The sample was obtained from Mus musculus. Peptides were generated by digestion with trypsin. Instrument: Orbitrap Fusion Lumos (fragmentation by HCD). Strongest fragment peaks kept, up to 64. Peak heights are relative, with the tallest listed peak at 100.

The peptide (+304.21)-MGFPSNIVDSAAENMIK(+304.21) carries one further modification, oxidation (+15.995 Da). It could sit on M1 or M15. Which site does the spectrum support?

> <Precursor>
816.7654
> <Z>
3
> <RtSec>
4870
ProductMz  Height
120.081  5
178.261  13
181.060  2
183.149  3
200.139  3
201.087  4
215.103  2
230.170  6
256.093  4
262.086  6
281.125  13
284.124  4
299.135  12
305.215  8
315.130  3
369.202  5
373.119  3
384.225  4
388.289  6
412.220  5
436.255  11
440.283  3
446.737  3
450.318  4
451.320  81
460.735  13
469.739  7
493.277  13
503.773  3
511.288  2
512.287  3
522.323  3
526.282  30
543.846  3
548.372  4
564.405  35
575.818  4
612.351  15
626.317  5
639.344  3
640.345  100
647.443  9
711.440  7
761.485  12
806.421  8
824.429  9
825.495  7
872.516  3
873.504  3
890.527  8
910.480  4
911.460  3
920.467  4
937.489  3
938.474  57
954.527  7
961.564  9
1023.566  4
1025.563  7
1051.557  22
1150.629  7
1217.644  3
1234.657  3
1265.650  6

Looking at b3 at 640.345, b6 at 938.474 and b7 at 1051.557, the match is with M15, not with M1. The modified site is M15, giving (+304.21)-MGFPSNIVDSAAENM(+15.99)IK(+304.21).

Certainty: 99%
Explained peaks:
640.345 → b3
451.320 → y1
938.474 → b6
564.405 → y2
1051.557 → b7
612.351 → a3
281.125 → internal PSN-H2O
493.277 → b2
299.135 → internal PSN
761.485 → y4-CH4SO
436.255 → b1
961.564 → y6-CH4SO
647.443 → y3-CH4SO
824.429 → b5
890.527 → y5-CH4SO
806.421 → b5-H2O
305.215 → cleaved tag
954.527 → y5
711.440 → y3
1025.563 → y6
1150.629 → b8
1265.650 → b9
262.086 → internal NM(+15.99)
626.317 → internal PSNIVD
412.220 → internal PSNI
120.081 → immonium F
910.480 → a6
920.467 → b6-H2O
1023.566 → a7
201.087 → internal AE
1234.657 → y9-CH4SO
315.130 → internal AEN
511.288 → internal PSNIV
215.103 → internal VD